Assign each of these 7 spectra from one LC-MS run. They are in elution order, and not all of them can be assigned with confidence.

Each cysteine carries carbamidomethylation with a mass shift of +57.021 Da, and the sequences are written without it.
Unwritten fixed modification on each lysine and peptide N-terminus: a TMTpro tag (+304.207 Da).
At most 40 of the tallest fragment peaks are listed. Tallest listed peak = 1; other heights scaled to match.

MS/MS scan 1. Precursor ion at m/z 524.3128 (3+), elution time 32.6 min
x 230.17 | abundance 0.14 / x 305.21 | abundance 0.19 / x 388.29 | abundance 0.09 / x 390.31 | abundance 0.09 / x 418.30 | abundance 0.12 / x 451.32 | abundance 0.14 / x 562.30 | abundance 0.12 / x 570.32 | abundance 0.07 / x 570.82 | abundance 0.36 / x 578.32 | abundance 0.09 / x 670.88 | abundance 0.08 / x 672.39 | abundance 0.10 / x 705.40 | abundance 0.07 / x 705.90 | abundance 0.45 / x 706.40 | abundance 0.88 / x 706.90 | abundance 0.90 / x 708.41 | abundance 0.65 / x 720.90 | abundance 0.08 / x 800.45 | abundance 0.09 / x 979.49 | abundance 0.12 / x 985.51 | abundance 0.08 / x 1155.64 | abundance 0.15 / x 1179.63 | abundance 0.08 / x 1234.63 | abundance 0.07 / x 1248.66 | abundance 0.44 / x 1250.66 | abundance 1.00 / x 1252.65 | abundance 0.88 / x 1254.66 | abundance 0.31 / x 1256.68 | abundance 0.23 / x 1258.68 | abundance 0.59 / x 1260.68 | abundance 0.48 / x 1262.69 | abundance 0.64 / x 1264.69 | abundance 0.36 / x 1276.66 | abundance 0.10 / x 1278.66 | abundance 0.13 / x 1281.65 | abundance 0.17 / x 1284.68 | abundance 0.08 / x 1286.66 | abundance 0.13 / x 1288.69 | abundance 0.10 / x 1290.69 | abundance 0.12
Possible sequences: not identified
Precursor neutral mass: 1569.917 Da

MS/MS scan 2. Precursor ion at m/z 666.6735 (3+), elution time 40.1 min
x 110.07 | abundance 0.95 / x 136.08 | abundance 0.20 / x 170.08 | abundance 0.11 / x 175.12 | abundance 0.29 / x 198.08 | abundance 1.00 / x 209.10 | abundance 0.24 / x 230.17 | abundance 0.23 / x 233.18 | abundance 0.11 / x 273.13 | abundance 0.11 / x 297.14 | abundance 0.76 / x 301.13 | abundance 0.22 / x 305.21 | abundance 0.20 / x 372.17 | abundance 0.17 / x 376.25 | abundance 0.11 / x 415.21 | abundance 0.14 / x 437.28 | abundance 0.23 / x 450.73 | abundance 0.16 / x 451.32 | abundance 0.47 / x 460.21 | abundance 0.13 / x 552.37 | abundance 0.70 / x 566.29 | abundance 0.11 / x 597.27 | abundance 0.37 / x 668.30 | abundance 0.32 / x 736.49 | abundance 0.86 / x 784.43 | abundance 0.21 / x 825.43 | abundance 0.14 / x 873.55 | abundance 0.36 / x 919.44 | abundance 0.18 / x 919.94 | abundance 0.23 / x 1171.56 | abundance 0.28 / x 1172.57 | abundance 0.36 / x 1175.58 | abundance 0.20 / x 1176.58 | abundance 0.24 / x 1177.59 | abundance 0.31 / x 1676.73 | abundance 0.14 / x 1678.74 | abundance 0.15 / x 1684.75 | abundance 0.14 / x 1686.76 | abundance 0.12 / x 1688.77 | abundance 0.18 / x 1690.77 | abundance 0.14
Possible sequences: no confident match
Precursor neutral mass: 1996.999 Da

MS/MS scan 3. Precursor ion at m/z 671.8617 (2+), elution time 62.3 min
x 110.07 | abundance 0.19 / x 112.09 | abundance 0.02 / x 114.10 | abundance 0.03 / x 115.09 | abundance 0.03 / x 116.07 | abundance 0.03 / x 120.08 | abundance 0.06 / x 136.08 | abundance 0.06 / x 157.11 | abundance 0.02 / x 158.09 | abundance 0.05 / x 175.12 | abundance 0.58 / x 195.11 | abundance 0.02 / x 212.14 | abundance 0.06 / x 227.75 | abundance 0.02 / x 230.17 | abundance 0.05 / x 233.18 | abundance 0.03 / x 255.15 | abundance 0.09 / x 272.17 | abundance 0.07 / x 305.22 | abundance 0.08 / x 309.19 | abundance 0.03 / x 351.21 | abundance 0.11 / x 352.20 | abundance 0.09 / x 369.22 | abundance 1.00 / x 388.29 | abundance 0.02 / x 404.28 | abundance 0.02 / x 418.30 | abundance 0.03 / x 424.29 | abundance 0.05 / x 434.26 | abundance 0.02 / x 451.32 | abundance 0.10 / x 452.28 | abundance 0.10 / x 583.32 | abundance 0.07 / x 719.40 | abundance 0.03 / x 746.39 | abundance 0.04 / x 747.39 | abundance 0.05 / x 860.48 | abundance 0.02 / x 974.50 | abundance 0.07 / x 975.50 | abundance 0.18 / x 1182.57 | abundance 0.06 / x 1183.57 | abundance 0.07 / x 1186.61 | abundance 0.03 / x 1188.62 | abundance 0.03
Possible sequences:
1. FMYLDPPR (confidence 90%)
Chemical formula: C57[13C]7H96N12[15N]2O15S | Organism: Homo sapiens | Precursor neutral mass: 1341.709 Da
Explained peaks: [(175.12, "y1"), (272.17, "y2"), (369.22, "y3"), (452.28, "b1"), (583.32, "b2"), (746.39, "b3"), (974.50, "b5"), (157.11, "y1-H2O"), (158.09, "y1-NH3"), (255.15, "y2-NH3"), (351.21, "y3-H2O"), (352.20, "y3-NH3"), (424.29, "a1"), (195.11, "internal-PP"), (112.09, "imm(R-NH3)"), (120.08, "imm(F)"), (136.08, "imm(Y)"), (305.22, "intact tag")]

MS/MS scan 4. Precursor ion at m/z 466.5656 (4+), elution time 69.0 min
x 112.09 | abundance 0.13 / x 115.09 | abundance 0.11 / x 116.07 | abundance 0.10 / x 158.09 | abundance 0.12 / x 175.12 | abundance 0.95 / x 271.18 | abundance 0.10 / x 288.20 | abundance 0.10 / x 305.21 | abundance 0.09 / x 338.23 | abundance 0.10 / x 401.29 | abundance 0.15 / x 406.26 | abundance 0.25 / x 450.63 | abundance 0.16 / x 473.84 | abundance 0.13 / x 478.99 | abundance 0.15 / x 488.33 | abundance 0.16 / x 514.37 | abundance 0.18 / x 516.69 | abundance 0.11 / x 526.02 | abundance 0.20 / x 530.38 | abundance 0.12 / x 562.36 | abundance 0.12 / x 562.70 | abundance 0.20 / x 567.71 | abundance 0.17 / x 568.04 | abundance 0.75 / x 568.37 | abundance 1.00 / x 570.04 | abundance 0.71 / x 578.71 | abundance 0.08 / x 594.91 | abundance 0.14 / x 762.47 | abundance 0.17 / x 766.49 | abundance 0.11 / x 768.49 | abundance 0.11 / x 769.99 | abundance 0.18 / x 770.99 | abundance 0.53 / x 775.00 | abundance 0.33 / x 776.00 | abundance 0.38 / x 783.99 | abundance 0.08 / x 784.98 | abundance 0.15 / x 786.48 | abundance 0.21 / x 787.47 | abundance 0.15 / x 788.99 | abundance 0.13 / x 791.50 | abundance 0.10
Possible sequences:
1. TLREIKILLR (confidence 99%)
Chemical formula: C73[13C]14H157N19[15N]4O20 | Organism: Homo sapiens | Precursor neutral mass: 1862.233 Da
Explained peaks: [(175.12, "y1"), (288.20, "y2"), (401.29, "y3"), (514.37, "y4"), (473.84, "y5 2+"), (530.38, "y6 2+"), (594.91, "y7 2+"), (406.26, "b1"), (338.23, "b3 2+"), (450.63, "b6 3+"), (488.33, "b7 3+"), (526.02, "b8 3+"), (158.09, "y1-NH3"), (271.18, "y2-NH3"), (786.48, "b4-H2O"), (787.47, "b4-NH3"), (112.09, "imm(R-NH3)"), (305.21, "intact tag")]

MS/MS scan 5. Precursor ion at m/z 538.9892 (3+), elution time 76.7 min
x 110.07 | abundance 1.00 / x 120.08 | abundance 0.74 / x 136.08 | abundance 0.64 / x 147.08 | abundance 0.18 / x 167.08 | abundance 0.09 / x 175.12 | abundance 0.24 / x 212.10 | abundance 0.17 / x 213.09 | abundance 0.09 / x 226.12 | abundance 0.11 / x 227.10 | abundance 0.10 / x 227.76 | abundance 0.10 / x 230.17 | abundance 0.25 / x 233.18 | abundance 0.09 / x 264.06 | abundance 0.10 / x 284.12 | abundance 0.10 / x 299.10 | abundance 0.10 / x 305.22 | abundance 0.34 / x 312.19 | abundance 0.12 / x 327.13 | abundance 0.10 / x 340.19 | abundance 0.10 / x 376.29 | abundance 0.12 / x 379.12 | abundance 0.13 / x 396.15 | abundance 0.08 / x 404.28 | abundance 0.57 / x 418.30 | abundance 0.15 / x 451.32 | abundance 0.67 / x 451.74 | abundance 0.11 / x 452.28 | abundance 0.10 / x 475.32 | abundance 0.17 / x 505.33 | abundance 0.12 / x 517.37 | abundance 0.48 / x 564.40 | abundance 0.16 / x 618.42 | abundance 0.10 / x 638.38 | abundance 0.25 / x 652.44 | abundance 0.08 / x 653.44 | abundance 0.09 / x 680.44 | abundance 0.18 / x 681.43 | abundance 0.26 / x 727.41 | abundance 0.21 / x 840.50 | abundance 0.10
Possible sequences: no reliable match
Precursor neutral mass: 1613.946 Da

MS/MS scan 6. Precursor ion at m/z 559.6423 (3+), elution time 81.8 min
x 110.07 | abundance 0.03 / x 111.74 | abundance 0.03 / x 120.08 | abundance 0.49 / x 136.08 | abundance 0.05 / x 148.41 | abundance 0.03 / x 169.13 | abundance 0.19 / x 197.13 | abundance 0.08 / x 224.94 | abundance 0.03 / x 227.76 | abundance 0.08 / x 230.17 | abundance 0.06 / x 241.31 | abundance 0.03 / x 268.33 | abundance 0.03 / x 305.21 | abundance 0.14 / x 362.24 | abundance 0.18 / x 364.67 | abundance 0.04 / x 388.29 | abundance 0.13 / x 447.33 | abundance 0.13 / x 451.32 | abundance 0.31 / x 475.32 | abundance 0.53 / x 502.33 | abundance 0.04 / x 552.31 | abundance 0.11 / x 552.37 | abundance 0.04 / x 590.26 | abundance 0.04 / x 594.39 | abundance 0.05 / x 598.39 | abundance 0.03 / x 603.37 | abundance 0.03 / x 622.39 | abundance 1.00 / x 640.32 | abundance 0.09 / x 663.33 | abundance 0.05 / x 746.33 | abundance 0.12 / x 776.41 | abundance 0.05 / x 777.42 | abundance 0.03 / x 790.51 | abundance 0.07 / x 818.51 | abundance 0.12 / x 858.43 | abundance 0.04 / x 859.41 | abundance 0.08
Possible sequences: no reliable match
Precursor neutral mass: 1675.905 Da

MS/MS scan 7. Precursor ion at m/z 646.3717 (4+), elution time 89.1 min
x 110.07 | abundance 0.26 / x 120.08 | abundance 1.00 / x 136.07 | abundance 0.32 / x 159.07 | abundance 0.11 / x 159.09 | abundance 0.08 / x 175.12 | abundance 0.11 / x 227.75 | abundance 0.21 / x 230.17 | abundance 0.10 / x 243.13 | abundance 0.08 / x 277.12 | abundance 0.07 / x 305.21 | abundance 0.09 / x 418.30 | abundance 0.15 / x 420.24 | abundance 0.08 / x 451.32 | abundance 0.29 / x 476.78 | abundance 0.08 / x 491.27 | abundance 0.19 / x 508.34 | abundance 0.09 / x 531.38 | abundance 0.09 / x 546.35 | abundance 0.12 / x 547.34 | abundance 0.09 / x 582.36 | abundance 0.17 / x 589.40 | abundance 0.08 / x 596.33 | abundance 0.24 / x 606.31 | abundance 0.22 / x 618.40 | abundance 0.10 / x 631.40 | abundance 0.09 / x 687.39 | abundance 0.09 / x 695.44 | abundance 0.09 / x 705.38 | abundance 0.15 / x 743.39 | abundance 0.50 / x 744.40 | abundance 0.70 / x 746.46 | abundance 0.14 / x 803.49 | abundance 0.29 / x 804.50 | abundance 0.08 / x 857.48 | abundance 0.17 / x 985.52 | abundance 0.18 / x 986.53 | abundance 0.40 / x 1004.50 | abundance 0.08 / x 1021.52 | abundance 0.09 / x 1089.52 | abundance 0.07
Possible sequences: no reliable match
Precursor neutral mass: 2581.458 Da

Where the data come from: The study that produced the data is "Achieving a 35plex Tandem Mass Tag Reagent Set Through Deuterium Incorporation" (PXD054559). Organism: Homo sapiens. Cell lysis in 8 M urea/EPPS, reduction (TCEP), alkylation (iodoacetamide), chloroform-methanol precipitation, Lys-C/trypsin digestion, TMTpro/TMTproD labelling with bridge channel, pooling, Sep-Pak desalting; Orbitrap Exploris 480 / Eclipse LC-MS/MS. Sample conditions: material: cells. Proteolytic enzyme: trypsin. Fragmented using HCD.